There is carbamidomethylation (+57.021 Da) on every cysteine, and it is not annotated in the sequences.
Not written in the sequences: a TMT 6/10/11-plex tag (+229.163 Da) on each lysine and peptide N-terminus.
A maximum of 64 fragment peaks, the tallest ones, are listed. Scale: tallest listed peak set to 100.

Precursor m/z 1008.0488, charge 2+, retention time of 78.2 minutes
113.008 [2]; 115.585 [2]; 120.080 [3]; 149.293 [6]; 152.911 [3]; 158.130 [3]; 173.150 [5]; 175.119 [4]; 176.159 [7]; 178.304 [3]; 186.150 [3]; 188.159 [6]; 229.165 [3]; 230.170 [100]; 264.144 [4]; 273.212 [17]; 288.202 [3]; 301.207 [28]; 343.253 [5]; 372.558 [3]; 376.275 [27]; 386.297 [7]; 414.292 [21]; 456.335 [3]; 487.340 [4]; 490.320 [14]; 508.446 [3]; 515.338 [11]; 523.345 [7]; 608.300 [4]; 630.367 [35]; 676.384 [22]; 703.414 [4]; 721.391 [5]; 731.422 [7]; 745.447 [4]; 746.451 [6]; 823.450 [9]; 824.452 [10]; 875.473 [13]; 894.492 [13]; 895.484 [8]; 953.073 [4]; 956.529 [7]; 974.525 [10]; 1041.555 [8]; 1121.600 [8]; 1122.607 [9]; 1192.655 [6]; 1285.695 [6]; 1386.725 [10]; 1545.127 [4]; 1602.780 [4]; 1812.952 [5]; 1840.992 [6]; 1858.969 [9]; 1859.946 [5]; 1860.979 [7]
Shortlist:
  ALTDTGSVFAFGENK (almost certain)
Modifications: only the fixed ones | Theoretical neutral mass: 2014.0777 Da | Mass error: +2.7 ppm | Bond coverage: 12 of 14 | Protein: Protein RCC2 (Rcc2, Q8BK67) | Residues: 214-228 | Organism: Mus musculus | Measured neutral mass: 2014.083 Da | Order not fixed by the main ion series: G6-S7, G12-E13
Peak identities:
tag ion: 230.170
b4: 630.367
b1: 301.207
y1: 376.275
y4: 676.384
b2: 414.292
a1: 273.212
y2: 490.320
b7: 875.473
y6: 894.492
b3: 515.338
b8: 974.525
y8-H2O: 1122.607
y5: 823.450
b9: 1121.600
y7: 1041.555
a2: 386.297
b8-H2O: 956.529
b5: 731.422
b10: 1192.655
a3: 487.340
Imm-F: 120.080

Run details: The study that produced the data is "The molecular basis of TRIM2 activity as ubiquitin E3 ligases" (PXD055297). Species listed for the study: Homo sapiens and Mus musculus. Sample details: method: TMT isobaric labelling, high pH reversed-phase fractionation, nanoLC-MS/MS DDA; fraction: fraction 3. The enzyme used for digestion was trypsin. Peptides were fragmented with HCD.